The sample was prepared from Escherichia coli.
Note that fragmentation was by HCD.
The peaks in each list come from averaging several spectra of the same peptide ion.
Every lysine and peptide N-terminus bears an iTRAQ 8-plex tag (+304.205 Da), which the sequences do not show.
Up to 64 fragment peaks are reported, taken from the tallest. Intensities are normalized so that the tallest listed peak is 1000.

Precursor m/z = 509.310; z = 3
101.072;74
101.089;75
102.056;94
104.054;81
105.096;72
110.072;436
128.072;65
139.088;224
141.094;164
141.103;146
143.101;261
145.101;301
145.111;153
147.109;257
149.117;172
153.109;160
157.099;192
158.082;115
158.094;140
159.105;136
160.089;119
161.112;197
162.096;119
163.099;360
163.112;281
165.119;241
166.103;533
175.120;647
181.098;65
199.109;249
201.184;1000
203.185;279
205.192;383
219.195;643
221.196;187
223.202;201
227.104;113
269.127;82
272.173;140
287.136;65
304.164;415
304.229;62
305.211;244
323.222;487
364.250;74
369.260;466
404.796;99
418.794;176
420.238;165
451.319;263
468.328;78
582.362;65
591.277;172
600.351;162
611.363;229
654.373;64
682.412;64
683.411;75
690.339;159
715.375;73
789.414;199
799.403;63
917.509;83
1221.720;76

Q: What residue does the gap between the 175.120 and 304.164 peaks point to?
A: Peak-to-peak difference 129.044; matches glutamate (E), residue mass 129.043.

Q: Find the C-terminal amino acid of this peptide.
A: Arginine [R].

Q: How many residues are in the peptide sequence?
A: The peptide has 8 residues.

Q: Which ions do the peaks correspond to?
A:
- y(1), 175.120
- y(2), 304.164
- y(5), 591.277
- y(6), 690.339
- y(7), 789.414
- b(1)^2, 369.260
- b(2)^2, 418.794
- b(3)^2, 468.328
- y(1)-17, 158.094
- y(2)-17, 287.136
- imm E, 102.056
- intact tag, 305.211

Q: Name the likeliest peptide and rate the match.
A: {"KVVSAEER": "99%"}

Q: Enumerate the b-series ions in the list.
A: b1, b2 and b3.

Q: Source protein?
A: ATP-dependent DNA helicase Rep (rep, P09980), residues 645 to 652.

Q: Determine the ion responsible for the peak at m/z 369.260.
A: m/z: 369.260 | Ion: b(1)^2 | Description: the first residue (K), charge 2+

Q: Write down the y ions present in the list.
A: y1, y2, y5, y6 and y7.